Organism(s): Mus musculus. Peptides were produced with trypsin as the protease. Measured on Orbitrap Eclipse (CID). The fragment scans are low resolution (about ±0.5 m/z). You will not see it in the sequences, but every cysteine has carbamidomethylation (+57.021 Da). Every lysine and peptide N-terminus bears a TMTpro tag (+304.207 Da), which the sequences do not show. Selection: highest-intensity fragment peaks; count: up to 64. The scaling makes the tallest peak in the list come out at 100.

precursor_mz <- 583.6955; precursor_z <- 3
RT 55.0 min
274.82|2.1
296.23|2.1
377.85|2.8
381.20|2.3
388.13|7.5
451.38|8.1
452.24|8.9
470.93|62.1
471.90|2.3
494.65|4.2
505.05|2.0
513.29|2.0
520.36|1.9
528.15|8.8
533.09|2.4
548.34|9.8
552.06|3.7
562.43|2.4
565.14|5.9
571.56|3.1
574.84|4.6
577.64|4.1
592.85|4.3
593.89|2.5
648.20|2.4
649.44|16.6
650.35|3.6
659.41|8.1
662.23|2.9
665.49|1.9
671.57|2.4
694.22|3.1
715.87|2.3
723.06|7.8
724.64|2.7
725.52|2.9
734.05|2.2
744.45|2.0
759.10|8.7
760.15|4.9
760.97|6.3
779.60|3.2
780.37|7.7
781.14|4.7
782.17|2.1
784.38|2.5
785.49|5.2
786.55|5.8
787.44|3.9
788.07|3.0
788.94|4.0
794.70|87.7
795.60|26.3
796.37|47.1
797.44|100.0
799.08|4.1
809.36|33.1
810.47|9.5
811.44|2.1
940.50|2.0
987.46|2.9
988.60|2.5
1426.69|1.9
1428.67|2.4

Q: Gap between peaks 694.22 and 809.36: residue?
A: The step is 115.14; aspartate (D) has residue mass 115.03 and matches it.

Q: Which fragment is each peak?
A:
ion	m/z
y1	451.38
y3	940.50
y3^2+	470.93
y4^2+	528.15
y5^2+	592.85
y6^2+	649.44
b1	452.24
b3	694.22
b4	809.36
b2-NH3	548.34
b4 M+1	810.47

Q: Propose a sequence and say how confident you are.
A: FIEDGKK
Conf.: high, 95%

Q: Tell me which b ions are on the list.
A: b1, b3 and b4.